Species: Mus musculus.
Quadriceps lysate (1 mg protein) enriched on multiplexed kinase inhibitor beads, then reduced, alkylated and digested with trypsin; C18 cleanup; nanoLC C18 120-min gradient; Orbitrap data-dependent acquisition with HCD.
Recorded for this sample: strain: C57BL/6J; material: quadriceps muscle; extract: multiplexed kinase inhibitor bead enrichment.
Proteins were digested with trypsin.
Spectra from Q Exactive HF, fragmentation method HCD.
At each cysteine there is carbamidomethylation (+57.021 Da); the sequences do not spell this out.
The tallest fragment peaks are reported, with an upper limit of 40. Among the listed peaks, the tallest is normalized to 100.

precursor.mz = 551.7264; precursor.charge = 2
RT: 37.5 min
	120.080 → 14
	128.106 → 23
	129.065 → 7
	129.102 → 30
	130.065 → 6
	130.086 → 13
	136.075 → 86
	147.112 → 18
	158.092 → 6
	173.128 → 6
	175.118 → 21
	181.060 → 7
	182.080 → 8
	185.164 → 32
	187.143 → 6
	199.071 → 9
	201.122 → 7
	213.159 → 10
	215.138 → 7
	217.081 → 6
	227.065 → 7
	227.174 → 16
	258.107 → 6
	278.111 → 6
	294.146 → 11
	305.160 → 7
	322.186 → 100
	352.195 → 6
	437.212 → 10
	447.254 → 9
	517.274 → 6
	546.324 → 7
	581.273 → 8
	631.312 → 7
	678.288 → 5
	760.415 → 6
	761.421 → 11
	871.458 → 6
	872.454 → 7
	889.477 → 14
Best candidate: EDYNTWM(+15.99)K
Estimated probability: 90%
PTMs: oxidation on M7 | Calculated mass: 1101.4437 Da | Precursor error: -5.0 ppm | Explained intensity: 33% | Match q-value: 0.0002 | Observed mass: 1101.438 Da | Order not fixed by the main ion series: E1-N4, T5-W6
Ion assignments: Y immonium 136.075 | y1-H2O+ 129.102 | y1+ 147.112 | y1-NH3+ 130.086 | y2+ 294.146 | y4+ 581.273 | b2-H2O+ 227.065 | a2+ 217.081 | y4-CH4SO+ 517.274 | y5-NH3+ 678.288